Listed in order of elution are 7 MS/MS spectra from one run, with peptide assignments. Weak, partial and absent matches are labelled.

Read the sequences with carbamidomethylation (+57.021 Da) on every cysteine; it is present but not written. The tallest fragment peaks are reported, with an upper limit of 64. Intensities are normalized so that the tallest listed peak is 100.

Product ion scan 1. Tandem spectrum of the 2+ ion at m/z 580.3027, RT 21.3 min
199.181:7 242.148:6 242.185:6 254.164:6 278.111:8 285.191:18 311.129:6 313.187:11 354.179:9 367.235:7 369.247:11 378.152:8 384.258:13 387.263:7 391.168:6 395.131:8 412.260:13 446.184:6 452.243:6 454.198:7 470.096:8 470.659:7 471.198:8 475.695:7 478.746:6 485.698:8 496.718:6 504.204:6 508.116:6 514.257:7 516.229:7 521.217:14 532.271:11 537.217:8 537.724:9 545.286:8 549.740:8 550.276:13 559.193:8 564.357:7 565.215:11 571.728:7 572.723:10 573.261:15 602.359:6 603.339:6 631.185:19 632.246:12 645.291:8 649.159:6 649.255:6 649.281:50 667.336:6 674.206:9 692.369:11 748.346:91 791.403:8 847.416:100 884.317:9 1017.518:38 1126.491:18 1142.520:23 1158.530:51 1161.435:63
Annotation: y5 (521.217) | y6 (649.281) | y7 (748.346) | y8 (847.416) | y10 (1017.518) | b4 (313.187) | b5 (412.260) | y6-NH3 (632.246) | a4 (285.191) | a5 (384.258) | AGL internal (242.148) | GLVV internal (369.247)
Possible identities:
#1 AAGLVVQSDDGK (90%)
PTMs: none | Error: +2.4 ppm | Bond coverage: 5 of 11 | Organism: Caulobacter vibrioides | Neutral mass: 1158.591 Da | Order not shown by the fragments: G3-L4, S8-K12

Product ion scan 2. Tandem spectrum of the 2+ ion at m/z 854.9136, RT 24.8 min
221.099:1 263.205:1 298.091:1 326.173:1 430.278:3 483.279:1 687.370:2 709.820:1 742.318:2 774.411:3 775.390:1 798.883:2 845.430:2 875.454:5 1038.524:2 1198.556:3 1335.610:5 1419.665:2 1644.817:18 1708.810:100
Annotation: y4 (430.278) | y8 (774.411) | y9 (875.454) | y10 (1038.524) | y11 (1198.556) | y12 (1335.610) | precursor (1708.810)
Possible identities:
#1 ILM[+15.9949]HCYTSGAELAAR (90%)
PTMs: oxidation on M3 | Error: +3.1 ppm | Bond coverage: 6 of 14 | Organism: Caulobacter vibrioides | Neutral mass: 1707.813 Da | Order not shown by the fragments: I1-M3, S8-E11, L12-R15

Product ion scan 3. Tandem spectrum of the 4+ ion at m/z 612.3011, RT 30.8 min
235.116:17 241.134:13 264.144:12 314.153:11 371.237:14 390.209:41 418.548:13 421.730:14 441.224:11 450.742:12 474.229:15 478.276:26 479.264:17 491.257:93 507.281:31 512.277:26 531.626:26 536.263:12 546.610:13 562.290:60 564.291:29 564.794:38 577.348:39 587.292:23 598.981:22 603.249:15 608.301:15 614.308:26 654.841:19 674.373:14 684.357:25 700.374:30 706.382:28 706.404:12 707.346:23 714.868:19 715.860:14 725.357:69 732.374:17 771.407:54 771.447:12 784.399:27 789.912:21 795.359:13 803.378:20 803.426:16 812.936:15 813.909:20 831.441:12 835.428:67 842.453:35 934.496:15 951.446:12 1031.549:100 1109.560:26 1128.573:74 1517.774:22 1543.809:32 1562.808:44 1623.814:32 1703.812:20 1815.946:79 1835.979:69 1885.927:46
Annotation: y3 (390.209) | y4 (491.257) | y5 (562.290) | y6 (725.357) | b5 (587.292) | b6 (700.374) | b7 (771.407) | b8 (842.453) | b8++ (421.730) | y4-NH3 (474.229) | y6-H2O (707.346) | b13-H2O++ (715.860) | b14-H2O (1543.809) | b15-H2O (1703.812)
Possible identities:
#1 ERFPGIAAPHKEDICYATTNR (90%)
PTMs: only the fixed ones | Error: -4.3 ppm | Bond coverage: 8 of 20 | Organism: Caulobacter vibrioides | Neutral mass: 2445.175 Da | Order not shown by the fragments: E1-G5, P9-C15, T19-R21
Looks chimeric with: ATVVHGHTPVEEVFVGR (3+, m/z 611.99): y4 (478.276) | y5 (577.348) | y6 (706.382) | y7 (835.428) | y8 (934.496) | y9 (1031.549) | b11 (1128.573) | y14 (1562.808)

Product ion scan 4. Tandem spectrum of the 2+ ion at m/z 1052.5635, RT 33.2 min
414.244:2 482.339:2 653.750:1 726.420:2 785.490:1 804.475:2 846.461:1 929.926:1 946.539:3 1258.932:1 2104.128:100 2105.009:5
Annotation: y4 (414.244) | y8 (726.420) | b5 (482.339) | b8 (804.475) | b10 (946.539) | precursor (2104.128)
Possible identities:
#1 VLVAVNHAAAPYGDGALAAPAR (60%)
Neutral mass: 2103.112 Da

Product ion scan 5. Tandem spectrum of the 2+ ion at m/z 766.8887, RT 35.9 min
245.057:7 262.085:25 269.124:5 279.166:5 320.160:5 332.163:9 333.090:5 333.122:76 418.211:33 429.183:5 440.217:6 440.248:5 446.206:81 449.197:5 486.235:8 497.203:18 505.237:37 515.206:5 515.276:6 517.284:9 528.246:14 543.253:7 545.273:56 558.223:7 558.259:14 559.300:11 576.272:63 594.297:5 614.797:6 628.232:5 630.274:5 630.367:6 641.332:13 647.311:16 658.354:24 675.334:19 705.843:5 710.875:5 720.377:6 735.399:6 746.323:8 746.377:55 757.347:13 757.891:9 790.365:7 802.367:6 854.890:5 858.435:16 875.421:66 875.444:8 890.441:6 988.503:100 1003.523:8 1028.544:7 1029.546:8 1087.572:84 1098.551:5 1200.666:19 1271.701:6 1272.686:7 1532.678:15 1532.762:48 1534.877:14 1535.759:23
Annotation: y4 (505.237) | y5 (576.272) | y6 (675.334) | y7 (746.377) | y8 (875.421) | y9 (988.503) | y10 (1087.572) | y11 (1200.666) | y12 (1271.701) | b2 (262.085) | b3 (333.122) | b4 (446.206) | b5 (545.273) | b6 (658.354) | b8 (858.435) | b10 (1028.544) | y5-H2O (558.259) | b2-NH3 (245.057) | b3-CH4SO (269.124) | b4-NH3 (429.183) | b5-NH3 (528.246) | b6-NH3 (641.332) | b11-NH3 (1098.551) | a4 (418.211) | a6 (630.367) | precursor-H2O++ (757.891) | precursor (1532.762) | M[+15.9949]AL internal (332.163) | b10 isotope (1029.546)
Possible identities:
#1 NM[+15.9949]ALVLEAVASNER (99%)
PTMs: oxidation on M2 | Error: -2.3 ppm | Bond coverage: 9 of 13 | Organism: Caulobacter vibrioides | Neutral mass: 1531.763 Da | Order not shown by the fragments: N1-M2, S11-R14

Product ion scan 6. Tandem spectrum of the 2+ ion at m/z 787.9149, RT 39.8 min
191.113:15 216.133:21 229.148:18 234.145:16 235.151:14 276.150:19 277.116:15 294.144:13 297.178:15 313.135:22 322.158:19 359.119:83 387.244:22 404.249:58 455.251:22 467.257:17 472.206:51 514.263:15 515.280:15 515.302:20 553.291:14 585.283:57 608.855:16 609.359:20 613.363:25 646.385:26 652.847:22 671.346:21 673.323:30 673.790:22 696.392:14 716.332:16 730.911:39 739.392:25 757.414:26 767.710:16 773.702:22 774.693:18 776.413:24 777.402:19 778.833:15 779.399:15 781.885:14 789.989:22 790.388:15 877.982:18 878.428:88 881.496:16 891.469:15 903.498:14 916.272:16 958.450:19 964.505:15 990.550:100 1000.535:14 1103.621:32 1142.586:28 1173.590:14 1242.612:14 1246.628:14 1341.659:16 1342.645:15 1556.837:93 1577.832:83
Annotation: y2 (234.145) | y4 (404.249) | y6 (646.385) | y8 (903.498) | y9 (990.550) | y10 (1103.621) | y11++ (608.855) | b4 (359.119) | b5 (472.206) | b6 (585.283) | b12 (1242.612) | b13++ (671.346) | y2-H2O (216.133) | y5-H2O (515.280) | y7-H2O (757.414) | precursor-NH3++ (779.399) | y11++ isotope (609.359)
Possible identities:
#1 DAGDILSKELEAVSK (50%)
#2 DAGDLLSKELEAVSK (50%)
Neutral mass: 1573.815 Da

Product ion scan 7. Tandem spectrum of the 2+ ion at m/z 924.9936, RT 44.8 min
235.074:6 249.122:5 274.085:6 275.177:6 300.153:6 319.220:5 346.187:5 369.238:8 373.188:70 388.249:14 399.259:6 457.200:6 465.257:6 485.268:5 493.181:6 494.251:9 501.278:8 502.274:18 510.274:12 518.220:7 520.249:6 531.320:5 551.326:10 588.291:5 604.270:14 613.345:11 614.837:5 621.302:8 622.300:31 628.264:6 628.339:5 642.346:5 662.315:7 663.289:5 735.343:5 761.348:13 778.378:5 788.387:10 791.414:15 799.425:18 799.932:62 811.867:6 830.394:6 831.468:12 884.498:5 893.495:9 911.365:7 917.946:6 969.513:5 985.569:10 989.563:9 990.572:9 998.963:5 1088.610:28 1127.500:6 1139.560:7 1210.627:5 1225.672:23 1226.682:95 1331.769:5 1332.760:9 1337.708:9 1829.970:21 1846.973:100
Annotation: y5 (551.326) | y9 (989.563) | y13 (1331.769) | b3 (300.153) | b5 (518.220) | b8 (761.348) | y9 isotope (990.572)
Possible identities:
#1 DALAM[+15.9949]SGVVDPLIAYAVK (90%)
PTMs: oxidation on M5 | Error: +1.3 ppm | Bond coverage: 5 of 17 | Organism: Caulobacter vibrioides | Neutral mass: 1847.973 Da | Order not shown by the fragments: D1-L3, A4-M5, S6-V8, D10-I13, A14-K18

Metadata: The sample derives from Caulobacter vibrioides NA1000. Washed cell pellets lysed by pressure disruption with 0.01% SDS; FASP with DTT/iodoacetamide and overnight trypsin digestion; nanoElute C18 25 cm nano-LC coupled to timsTOF Pro, DDA-PASEF, Mascot search. Sample conditions: strain: NA1000; material: whole cells. The proteins underwent trypsin digestion. Instrument used: timsTOF Pro.